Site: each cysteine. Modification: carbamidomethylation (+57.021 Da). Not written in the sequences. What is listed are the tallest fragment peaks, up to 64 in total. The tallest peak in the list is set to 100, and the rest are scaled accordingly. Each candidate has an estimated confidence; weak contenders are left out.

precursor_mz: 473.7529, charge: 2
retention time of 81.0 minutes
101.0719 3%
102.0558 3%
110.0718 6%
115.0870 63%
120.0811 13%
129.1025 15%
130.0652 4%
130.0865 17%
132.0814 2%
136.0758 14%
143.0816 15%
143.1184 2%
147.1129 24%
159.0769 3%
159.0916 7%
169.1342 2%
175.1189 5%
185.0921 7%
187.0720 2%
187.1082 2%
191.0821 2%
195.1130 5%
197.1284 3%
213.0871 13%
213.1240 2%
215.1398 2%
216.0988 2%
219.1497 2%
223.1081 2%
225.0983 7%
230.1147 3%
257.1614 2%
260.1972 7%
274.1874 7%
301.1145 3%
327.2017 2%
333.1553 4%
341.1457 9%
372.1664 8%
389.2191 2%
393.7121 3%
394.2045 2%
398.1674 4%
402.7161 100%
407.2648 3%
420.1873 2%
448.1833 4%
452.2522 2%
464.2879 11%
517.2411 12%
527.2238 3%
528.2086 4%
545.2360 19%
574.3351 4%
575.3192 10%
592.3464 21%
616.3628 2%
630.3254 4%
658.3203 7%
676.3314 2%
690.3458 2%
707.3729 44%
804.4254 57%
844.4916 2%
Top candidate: [Carbamyl]-VPDQGFIK, probability 99%
Mods: carbamylation on the N-terminus | Formula: C43H67N11O13 | Calculated monoisotopic mass: 945.4920 Da | Precursor mass error: -0.8 ppm | Backbone bonds with an ion: 7 of 7 | Protein: Small proline-rich protein 3 (SPRR3, Q9UBC9) | Organism: Homo sapiens | Stretches of unproven order: none
Explained peaks: 101.0719 -> immonium Q, 115.0870 -> a1, 120.0811 -> immonium F, 129.1025 -> y1-H2O, 130.0865 -> y1-NH3, 143.0816 -> b1, 147.1129 -> y1, 185.0921 -> int PD-CO, 213.0871 -> int PD, 260.1972 -> y2, 301.1145 -> int DQG, 333.1553 -> int QGF, 341.1457 -> int PDQ, 393.7121 -> y7-H2O(2+), 394.2045 -> y7-NH3(2+), 398.1674 -> int PDQG, 402.7161 -> y7(2+), 407.2648 -> y3, 448.1833 -> int DQGF, 464.2879 -> y4, 545.2360 -> int PDQGF, 575.3192 -> y5-NH3, 592.3464 -> y5, 658.3203 -> int PDQGFI, 690.3458 -> y6-NH3, 707.3729 -> y6, 804.4254 -> y7

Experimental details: In terms of species, the sample is from Homo sapiens. Sample conditions: material: saliva; clinical group: healthy; fraction: 2. Protease for the digest: trypsin. Ions fragmented via HCD.